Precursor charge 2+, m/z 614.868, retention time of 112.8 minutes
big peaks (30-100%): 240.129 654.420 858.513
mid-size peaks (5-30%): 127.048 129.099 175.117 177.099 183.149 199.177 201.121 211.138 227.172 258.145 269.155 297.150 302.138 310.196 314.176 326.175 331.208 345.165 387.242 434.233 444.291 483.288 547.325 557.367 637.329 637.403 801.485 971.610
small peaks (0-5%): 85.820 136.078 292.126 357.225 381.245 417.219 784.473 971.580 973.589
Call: GSLIGFPIIGVR (prob. 99%)
Bonds covered: 8 of 11 | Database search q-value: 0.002 | Observed mass: 1227.721 Da | Residues whose order the peaks leave open: G1-L3, G10-V11
Explained peaks: 127.048 b(2)-H2O; 175.117 y(1); 199.177 LI-CO internal; 201.121 SL internal; 227.172 LI internal; 240.129 b(3)-H2O; 258.145 b(3); 314.176 y(3)-NH3; 331.208 y(3); 381.245 PIIG internal; 444.291 y(4); 557.367 y(5); 637.403 y(6)-NH3; 654.420 y(6); 784.473 y(7)-NH3; 801.485 y(7); 858.513 y(8); 971.610 y(9)

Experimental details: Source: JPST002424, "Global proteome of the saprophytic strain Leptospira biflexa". Sample details: organism: Leptospira biflexa; strain: serovar Patoc strain Patoc 1 (Paris); fraction: gel section 5. Digestion protease: trypsin. Instrument: Q Exactive.